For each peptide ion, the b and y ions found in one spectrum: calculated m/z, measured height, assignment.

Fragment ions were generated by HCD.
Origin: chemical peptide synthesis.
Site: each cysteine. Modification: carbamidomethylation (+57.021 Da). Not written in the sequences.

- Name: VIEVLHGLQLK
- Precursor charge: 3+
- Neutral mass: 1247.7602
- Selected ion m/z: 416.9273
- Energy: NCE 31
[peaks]
- x=147.11 y=82 <y1>
- x=213.16 y=45 <b2>
- x=251.17 y=1 <y4 2+>
- x=260.20 y=38 <y2>
- x=342.20 y=38 <b3>
- x=346.21 y=19 <b6 2+>
- x=348.21 y=84 <y6 2+>
- x=374.72 y=2 <b7 2+>
- x=388.26 y=5 <y3>
- x=404.76 y=34 <y7 2+>
- x=431.26 y=12 <b8 2+>
- x=454.29 y=54 <y8 2+>
- x=495.29 y=6 <b9 2+>
- x=501.34 y=5 <y4>
- x=518.81 y=100 <y9 2+>
- x=558.36 y=64 <y5>
- x=575.35 y=45 <y10 2+>
- x=695.42 y=74 <y6>
- x=808.50 y=26 <y7>
- x=907.57 y=18 <y8>
$$$$

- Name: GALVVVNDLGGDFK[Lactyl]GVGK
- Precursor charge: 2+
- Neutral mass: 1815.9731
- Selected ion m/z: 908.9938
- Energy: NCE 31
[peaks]
- x=129.07 y=26 <b2>
- x=147.11 y=72 <y1>
- x=204.13 y=36 <y2>
- x=242.15 y=94 <b3>
- x=303.20 y=7 <y3>
- x=341.22 y=100 <b4>
- x=360.22 y=25 <y4>
- x=440.29 y=86 <b5>
- x=525.28 y=31 <y10 2+>
- x=539.36 y=5 <b6>
- x=560.34 y=9 <y5>
- x=707.41 y=18 <y6>
- x=788.42 y=8 <y15 2+>
- x=822.44 y=10 <y7>
- x=879.46 y=10 <y8>
- x=881.51 y=2 <b9>
- x=936.48 y=54 <y9>
- x=1049.56 y=20 <y10>
- x=1164.59 y=31 <y11>
- x=1257.65 y=1 <b13>
- x=1278.63 y=46 <y12>
- x=1377.70 y=33 <y13>
- x=1457.76 y=12 <b14>
- x=1476.77 y=17 <y14>
- x=1575.84 y=6 <y15>
- x=1613.85 y=7 <b16>
$$$$

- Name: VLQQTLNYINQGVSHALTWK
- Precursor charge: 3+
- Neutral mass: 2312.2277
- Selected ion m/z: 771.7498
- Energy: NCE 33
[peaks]
- x=147.11 y=32 <y1>
- x=213.16 y=54 <b2>
- x=333.19 y=38 <y2>
- x=341.22 y=34 <b3>
- x=378.21 y=3 <y6 2+>
- x=421.73 y=9 <y7 2+>
- x=434.24 y=37 <y3>
- x=469.28 y=7 <b4>
- x=471.26 y=10 <y8 2+>
- x=499.77 y=7 <y9 2+>
- x=547.32 y=21 <y4>
- x=563.80 y=4 <y10 2+>
- x=570.32 y=7 <b5>
- x=618.36 y=23 <y5>
- x=620.83 y=26 <y11 2+>
- x=677.37 y=17 <y12 2+>
- x=755.42 y=24 <y6>
- x=758.90 y=27 <y13 2+>
- x=815.92 y=34 <y14 2+>
- x=842.45 y=66 <y7>
- x=872.46 y=22 <y15 2+>
- x=922.99 y=17 <y16 2+>
- x=941.52 y=16 <y8>
- x=960.51 y=10 <b8>
- x=987.02 y=12 <y17 2+>
- x=998.54 y=74 <y9>
- x=1051.04 y=6 <y18 2+>
- x=1126.60 y=19 <y10>
- x=1240.64 y=100 <y11>
- x=1353.73 y=35 <y12>
- x=1516.79 y=18 <y13>
- x=1630.83 y=13 <y14>
$$$$

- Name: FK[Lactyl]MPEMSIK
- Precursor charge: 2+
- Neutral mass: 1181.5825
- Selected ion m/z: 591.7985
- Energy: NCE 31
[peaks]
- x=147.11 y=44 <y1>
- x=260.20 y=6 <y2>
- x=304.16 y=5 <y5 2+>
- x=347.23 y=23 <y3>
- x=348.19 y=81 <b2>
- x=352.69 y=4 <y6 2+>
- x=418.21 y=3 <y7 2+>
- x=418.69 y=1 <b6 2+>
- x=478.27 y=19 <y4>
- x=479.23 y=18 <b3>
- x=518.26 y=9 <y8 2+>
- x=607.31 y=5 <y5>
- x=704.36 y=100 <y6>
- x=835.41 y=69 <y7>
- x=1035.52 y=12 <y8>
$$$$

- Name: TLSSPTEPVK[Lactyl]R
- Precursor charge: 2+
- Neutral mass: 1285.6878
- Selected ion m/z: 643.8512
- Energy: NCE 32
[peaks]
- x=175.12 y=14 <y1>
- x=215.14 y=74 <b2>
- x=302.17 y=14 <b3>
- x=375.24 y=4 <y2>
- x=389.20 y=5 <b4>
- x=449.75 y=54 <y7 2+>
- x=474.30 y=1 <y3>
- x=486.26 y=3 <b5>
- x=493.27 y=12 <y8 2+>
- x=536.79 y=1 <y9 2+>
- x=556.80 y=10 <b10 2+>
- x=571.36 y=58 <y4>
- x=587.30 y=1 <b6>
- x=700.40 y=18 <y5>
- x=716.35 y=2 <b7>
- x=801.45 y=25 <y6>
- x=898.50 y=100 <y7>
- x=912.47 y=1 <b9>
- x=985.53 y=31 <y8>
- x=1072.56 y=80 <y9>
- x=1185.65 y=2 <y10>
$$$$

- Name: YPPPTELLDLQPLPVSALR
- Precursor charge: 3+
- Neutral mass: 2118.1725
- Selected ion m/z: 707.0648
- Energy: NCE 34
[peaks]
- x=175.12 y=8 <y1>
- x=261.12 y=4 <b2>
- x=288.20 y=2 <y2>
- x=321.70 y=13 <y6 2+>
- x=358.18 y=2 <b3>
- x=359.24 y=1 <y3>
- x=378.24 y=1 <y7 2+>
- x=426.77 y=1 <y8 2+>
- x=446.27 y=10 <y4>
- x=455.23 y=1 <b4>
- x=490.80 y=1 <y9 2+>
- x=545.34 y=4 <y5>
- x=556.28 y=1 <b5>
- x=642.39 y=83 <y6>
- x=685.32 y=9 <b6>
- x=755.48 y=6 <y7>
- x=798.40 y=16 <b7>
- x=852.53 y=100 <y8>
- x=911.49 y=8 <b8>
- x=930.04 y=1 <y17 2+>
- x=980.59 y=4 <y9>
- x=1026.51 y=50 <b9>
- x=1139.60 y=9 <b10>
- x=1208.70 y=1 <y11>
- x=1267.66 y=10 <b11>
$$$$

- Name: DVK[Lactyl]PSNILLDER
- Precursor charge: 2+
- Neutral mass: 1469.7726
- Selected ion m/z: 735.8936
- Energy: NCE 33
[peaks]
- x=175.12 y=8 <y1>
- x=215.10 y=5 <b2>
- x=304.16 y=21 <y2>
- x=357.18 y=1 <b6 2+>
- x=415.22 y=13 <b3>
- x=419.19 y=4 <y3>
- x=528.79 y=3 <y9 2+>
- x=532.27 y=4 <y4>
- x=628.85 y=8 <y10 2+>
- x=645.36 y=7 <y5>
- x=758.44 y=3 <y6>
- x=872.48 y=4 <y7>
- x=959.52 y=9 <y8>
- x=1056.57 y=100 <y9>
- x=1256.68 y=5 <y10>
$$$$

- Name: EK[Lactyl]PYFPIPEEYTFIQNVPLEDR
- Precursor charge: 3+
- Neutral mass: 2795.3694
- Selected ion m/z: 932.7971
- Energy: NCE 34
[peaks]
- x=175.12 y=100 <y1>
- x=290.15 y=20 <y2>
- x=315.17 y=18 <y5 2+>
- x=330.17 y=28 <b2>
- x=419.19 y=11 <y3>
- x=629.33 y=76 <y5>
- x=728.39 y=18 <y6>
- x=737.35 y=24 <b5>
- x=842.44 y=23 <y7>
- x=857.41 y=49 <b13 2+>
- x=925.45 y=44 <y15 2+>
- x=970.50 y=31 <y8>
- x=1083.58 y=34 <y9>
$$$$

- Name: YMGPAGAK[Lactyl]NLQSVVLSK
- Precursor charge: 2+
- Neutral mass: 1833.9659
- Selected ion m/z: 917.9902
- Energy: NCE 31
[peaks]
- x=147.11 y=46 <y1>
- x=234.14 y=91 <y2>
- x=295.11 y=20 <b2>
- x=347.23 y=100 <y3>
- x=352.13 y=22 <b3>
- x=446.30 y=60 <y4>
- x=520.22 y=12 <b5>
- x=538.27 y=3 <b10 2+>
- x=545.37 y=2 <y5>
- x=577.24 y=11 <b6>
- x=632.40 y=40 <y6>
- x=645.81 y=6 <b12 2+>
- x=648.28 y=7 <b7>
- x=742.43 y=44 <y14 2+>
- x=760.46 y=35 <y7>
- x=770.94 y=77 <y15 2+>
- x=836.46 y=11 <y16 2+>
- x=873.54 y=16 <y8>
- x=987.58 y=41 <y9>
- x=1075.52 y=14 <b10>
- x=1187.70 y=50 <y10>
- x=1258.74 y=22 <y11>
- x=1315.76 y=50 <y12>
- x=1386.80 y=16 <y13>
- x=1389.68 y=2 <b13>
- x=1483.85 y=4 <y14>
- x=1488.75 y=2 <b14>
- x=1540.87 y=6 <y15>
$$$$